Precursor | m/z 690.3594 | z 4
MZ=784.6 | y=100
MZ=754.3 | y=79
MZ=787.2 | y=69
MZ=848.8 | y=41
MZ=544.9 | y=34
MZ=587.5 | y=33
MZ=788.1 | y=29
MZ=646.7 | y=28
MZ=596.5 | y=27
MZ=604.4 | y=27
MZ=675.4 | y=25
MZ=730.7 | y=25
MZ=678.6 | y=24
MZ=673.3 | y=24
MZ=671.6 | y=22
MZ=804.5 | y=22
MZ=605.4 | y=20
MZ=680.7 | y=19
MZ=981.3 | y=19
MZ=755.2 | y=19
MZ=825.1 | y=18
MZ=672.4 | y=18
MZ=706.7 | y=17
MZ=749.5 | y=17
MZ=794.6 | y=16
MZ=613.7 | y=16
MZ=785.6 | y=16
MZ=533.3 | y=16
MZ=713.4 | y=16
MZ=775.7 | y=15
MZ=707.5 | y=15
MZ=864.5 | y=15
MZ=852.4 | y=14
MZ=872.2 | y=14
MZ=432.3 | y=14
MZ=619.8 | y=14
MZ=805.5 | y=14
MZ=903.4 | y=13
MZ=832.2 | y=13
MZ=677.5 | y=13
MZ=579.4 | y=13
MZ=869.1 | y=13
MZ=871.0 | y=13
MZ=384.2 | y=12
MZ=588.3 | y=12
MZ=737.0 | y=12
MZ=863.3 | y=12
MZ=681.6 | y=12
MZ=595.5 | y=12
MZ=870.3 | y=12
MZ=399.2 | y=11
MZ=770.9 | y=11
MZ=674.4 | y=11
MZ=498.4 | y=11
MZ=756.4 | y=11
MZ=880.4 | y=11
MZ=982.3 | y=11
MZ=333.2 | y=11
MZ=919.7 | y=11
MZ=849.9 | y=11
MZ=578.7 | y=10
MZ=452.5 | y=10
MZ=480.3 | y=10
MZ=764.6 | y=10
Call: LVTYQTDANGQPVNQILVEAATDIGK
Estimated confidence: 90%
Alternative assignments: none in contention
PTMs: none
Elemental formula: C120H196N32O42
Monoisotopic mass: 2757.4185 Da
Precursor error: -3.6 ppm
Share of listed intensity explained: 23%
Residues the ladder does not order: L1-G10, P12-I16, L17-V18, D23-K26
Peak identities:
432.3  y(4)
533.3  y(5)
604.4  y(6)
675.4  y(7)
784.6  y(15)^2+
804.5  y(8)
805.5  y(8) M+1
848.8  y(16)^2+
864.5  a(8)
872.2  b(16)^2+

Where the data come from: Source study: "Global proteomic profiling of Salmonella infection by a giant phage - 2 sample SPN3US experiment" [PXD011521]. Proteins were cut into peptides with trypsin. Instrument: LTQ Orbitrap Velos. Expect fragment mass errors of up to 0.5 m/z.